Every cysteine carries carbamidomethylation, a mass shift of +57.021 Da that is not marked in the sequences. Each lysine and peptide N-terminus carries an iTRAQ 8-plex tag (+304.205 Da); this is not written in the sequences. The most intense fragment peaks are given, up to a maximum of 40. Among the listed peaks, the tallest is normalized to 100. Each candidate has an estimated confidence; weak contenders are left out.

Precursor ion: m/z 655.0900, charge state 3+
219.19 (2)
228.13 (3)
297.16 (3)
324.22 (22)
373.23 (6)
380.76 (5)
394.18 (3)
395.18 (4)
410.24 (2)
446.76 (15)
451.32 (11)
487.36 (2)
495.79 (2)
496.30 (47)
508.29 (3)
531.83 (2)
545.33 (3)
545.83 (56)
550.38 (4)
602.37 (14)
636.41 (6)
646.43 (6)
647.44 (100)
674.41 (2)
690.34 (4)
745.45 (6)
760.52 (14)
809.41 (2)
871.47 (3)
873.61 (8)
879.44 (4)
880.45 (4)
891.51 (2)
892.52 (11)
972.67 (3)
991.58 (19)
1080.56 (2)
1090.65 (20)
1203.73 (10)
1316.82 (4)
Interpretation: AIGQAFVVLLPVK
ID confidence: high
Modified residues: only the fixed ones
Elemental formula: C80[13C]14H159N21[15N]2O21
Monoisotopic mass: 1962.2491 Da
Explained intensity: 55%
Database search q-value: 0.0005
Observed mass: 1962.248 Da
Order not shown by the fragments: A1-Q4
Matched peaks: 324.22 [y3^2+]; 380.76 [y4^2+]; 451.32 [y1]; 550.38 [y2]; 647.44 [y3]; 674.41 [b4]; 745.45 [b5]; 760.52 [y4]; 873.61 [y5]; 892.52 [b6]; 972.67 [y6]; 991.58 [b7]; 1090.65 [b8]; 1203.73 [b9]; 1316.82 [b10]

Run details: The material is from Phaeodactylum tricornutum. The sample: material: cells. Proteolytic enzyme: trypsin. The measurements were made on LTQ Orbitrap Velos.